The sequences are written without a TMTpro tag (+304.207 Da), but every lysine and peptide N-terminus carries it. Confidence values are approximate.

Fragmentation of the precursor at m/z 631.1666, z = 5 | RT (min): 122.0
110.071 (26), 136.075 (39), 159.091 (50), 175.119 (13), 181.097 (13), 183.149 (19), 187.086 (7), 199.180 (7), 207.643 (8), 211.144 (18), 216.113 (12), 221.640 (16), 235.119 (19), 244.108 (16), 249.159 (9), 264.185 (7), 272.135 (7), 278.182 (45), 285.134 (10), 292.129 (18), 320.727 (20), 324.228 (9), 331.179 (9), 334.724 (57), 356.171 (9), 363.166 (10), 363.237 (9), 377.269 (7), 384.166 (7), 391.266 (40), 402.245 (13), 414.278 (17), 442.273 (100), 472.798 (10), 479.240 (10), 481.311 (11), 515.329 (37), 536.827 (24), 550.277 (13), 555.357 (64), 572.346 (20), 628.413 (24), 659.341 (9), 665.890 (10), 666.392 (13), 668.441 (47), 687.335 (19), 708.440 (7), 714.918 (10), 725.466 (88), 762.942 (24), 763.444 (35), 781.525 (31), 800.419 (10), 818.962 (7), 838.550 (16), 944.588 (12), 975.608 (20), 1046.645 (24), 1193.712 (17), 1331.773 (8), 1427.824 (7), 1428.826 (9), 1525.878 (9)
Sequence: HLLLYQALGWQPPHFAHLPLLLNR
P(correct): 99%
Modifications: only the fixed ones
Formula: C146[13C]7H232N38[15N]2O32
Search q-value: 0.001
Protein: Nondiscriminating glutamyl-tRNA synthetase EARS2, mitochondrial (EARS2, Q5JPH6)
Residues: 257-280
Organism: Homo sapiens
Observed mass: 3150.797 Da
Stretches of unproven order: L8-Q11, L22-N23
Peak labels:
110.071 26 imm. H
136.075 39 imm. Y
159.091 50 imm. W
175.119 13 y1+
181.097 13 n/a
183.149 19 internal LP-CO
187.086 7 n/a
199.180 7 n/a
207.643 8 n/a
211.144 18 internal LP
216.113 12 internal GW-CO
221.640 16 b1++
235.119 19 internal PH
244.108 16 internal GW
249.159 9 n/a
264.185 7 n/a
272.135 7 y2-NH3+
278.182 45 b2++
285.134 10 internal HF
292.129 18 internal YQ
320.727 20 n/a
324.228 9 internal LPL
331.179 9 n/a
334.724 57 b3++
356.171 9 internal HFA
363.166 10 internal YQA
363.237 9 y6++
377.269 7 n/a
384.166 7 n/a
391.266 40 b4++
402.245 13 y3+
414.278 17 a1+
442.273 100 b1+
472.798 10 b5++
479.240 10 internal PPHF
481.311 11 n/a
515.329 37 y4+
536.827 24 b6++
550.277 13 internal PPHFA
555.357 64 b2+
572.346 20 b7++
628.413 24 y5+
659.341 9 n/a
665.890 10 y11++
666.392 13 y11++ M+1
668.441 47 b3+
687.335 19 internal PPHFAH
708.440 7 y6-NH3+
714.918 10 n/a
725.466 88 y6+
762.942 24 y13++
763.444 35 y13++ M+1
781.525 31 b4+
800.419 10 n/a
818.962 7 n/a
838.550 16 y7+
944.588 12 b5+
975.608 20 y8+
1046.645 24 y9+
1193.712 17 y10+
1331.773 8 n/a
1427.824 7 y12+
1428.826 9 y12+ M+1
1525.878 9 n/a

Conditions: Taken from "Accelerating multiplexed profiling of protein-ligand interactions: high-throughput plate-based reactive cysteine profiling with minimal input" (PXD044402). The analysed material came from Homo sapiens. The protease here was trypsin. Instrument and fragmentation method: Orbitrap Eclipse, HCD.